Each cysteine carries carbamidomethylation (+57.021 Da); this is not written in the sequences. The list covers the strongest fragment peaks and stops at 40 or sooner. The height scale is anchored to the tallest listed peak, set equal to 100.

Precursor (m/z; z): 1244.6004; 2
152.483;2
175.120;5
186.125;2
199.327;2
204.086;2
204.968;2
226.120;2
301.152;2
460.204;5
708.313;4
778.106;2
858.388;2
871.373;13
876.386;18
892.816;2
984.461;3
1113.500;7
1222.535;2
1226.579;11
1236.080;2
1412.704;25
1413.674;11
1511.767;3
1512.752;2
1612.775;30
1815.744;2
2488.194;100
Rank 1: KDTDESTVTVSVLEIYCEMIR (99%)
Elemental formula: C105H174N26O39S2 | Calculated monoisotopic mass: 2487.1873 Da | Explained intensity: 88% | Backbone bonds with an ion: 10 of 20 | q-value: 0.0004 | Measured neutral mass: 2487.186 Da | Order not fixed by the main ion series: K1-D4, E5-V8, S11-V12, C17-I20
Matched peaks:
175.120,y1
226.120,b2-H2O
460.204,b4
708.313,y5
858.388,b8-H2O
871.373,y6
876.386,b8
984.461,y7
1113.500,y8
1226.579,y9
1236.080,precursor-NH3++
1412.704,y11
1511.767,y12
1612.775,y13
2488.194,precursor

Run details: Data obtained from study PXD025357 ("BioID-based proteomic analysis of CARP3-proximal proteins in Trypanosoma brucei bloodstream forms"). The sample was obtained from Trypanosoma brucei. Recorded for this sample: material: cells; time: bloodstream form. Digested with trypsin. Mass spectrometer: Q Exactive. Where isotope peaks gave a fragment's charge, it was converted to its singly charged m/z.